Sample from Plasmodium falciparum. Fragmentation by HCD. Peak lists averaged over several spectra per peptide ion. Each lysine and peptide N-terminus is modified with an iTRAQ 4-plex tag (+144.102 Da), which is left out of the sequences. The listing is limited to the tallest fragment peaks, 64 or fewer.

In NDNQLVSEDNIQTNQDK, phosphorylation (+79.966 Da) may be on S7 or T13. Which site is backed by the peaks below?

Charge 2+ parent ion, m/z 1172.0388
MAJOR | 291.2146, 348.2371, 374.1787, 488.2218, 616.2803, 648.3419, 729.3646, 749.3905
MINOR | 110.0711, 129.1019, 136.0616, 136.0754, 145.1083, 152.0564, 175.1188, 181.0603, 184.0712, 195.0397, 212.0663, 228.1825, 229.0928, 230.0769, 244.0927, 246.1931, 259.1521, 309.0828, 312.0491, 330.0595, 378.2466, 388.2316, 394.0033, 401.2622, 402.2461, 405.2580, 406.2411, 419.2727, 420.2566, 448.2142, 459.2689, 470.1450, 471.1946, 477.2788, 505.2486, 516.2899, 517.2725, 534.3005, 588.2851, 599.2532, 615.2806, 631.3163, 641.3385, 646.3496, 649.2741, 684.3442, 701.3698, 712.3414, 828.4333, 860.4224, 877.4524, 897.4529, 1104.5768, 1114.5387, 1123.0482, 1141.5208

Assigned site S7: NDNQLVS(ph)EDNIQTNQDK. Judged by y_5 at 749.3905, y_6 at 877.4524 and y_8 at 1104.5768, the fit is to S7 and not to T13.

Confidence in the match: 99%
Matched peaks:
- tag ion, 145.1083
- int. DN, 230.0769
- int. QD, 244.0927
- b_1, 259.1521
- y_1, 291.2146
- b_2, 374.1787
- y_2-H2O, 388.2316
- y_2, 406.2411
- b_3-NH3, 471.1946
- b_3, 488.2218
- y_3-H2O, 516.2899
- y_3-NH3, 517.2725
- y_3, 534.3005
- a_4, 588.2851
- b_4-NH3, 599.2532
- b_4, 616.2803
- y_4-NH3, 631.3163
- y_4, 648.3419
- a_5, 701.3698
- b_5-NH3, 712.3414
- b_5, 729.3646
- y_5, 749.3905
- b_6, 828.4333
- y_6-NH3, 860.4224
- y_6, 877.4524
- b_7-H3PO4, 897.4529
- y_8, 1104.5768
- parent-H3PO4^2, 1123.0482
- b_9-H3PO4, 1141.5208